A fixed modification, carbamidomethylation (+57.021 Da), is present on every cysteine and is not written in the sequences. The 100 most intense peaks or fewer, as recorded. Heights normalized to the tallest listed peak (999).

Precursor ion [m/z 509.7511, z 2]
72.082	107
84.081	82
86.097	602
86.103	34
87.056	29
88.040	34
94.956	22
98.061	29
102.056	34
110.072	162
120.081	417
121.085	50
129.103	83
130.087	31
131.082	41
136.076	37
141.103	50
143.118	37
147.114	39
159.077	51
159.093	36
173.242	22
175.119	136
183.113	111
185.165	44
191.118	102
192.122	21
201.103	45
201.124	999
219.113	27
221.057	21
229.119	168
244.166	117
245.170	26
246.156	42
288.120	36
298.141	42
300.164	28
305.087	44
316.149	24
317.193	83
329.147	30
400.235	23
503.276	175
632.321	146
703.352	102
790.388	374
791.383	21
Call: DLSAEWAAR
Est. probability: 0.99
Molecular formula: C44H67N13O15
Calculated mass: 1017.4880 Da
Precursor error: -0.3 ppm
Explained intensity: 63%
Bond coverage: 7 of 8
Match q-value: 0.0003
Protein: Citrate synthase (SMACR_02401, A0A8S8ZFM5)
Protein's organism: Sordaria macrospora
Precursor neutral mass: 1017.488 Da
Order not shown by the fragments: D1-L2
Labelled peaks: 175.12: y1 | 246.16: y2 | 317.19: y3 | 503.28: y4 | 632.32: y5 | 703.35: y6 | 790.39: y7 | 229.12: b2 | 316.15: b3 | 300.16: y3-17 | 298.14: b3-18 | 88.04: a1 | 201.12: a2 | 131.08: internal SA-28 | 159.08: internal SA | 288.12: internal SAE | 86.10: immonium L/I | 102.06: immonium E | 159.09: immonium W

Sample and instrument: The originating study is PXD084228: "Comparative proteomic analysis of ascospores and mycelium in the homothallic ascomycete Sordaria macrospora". Origin (species): Sordaria macrospora. Sample details: genotype: wild type; medium: SWG medium. The protease used was trypsin. Run on Q Exactive HF, fragmented with HCD.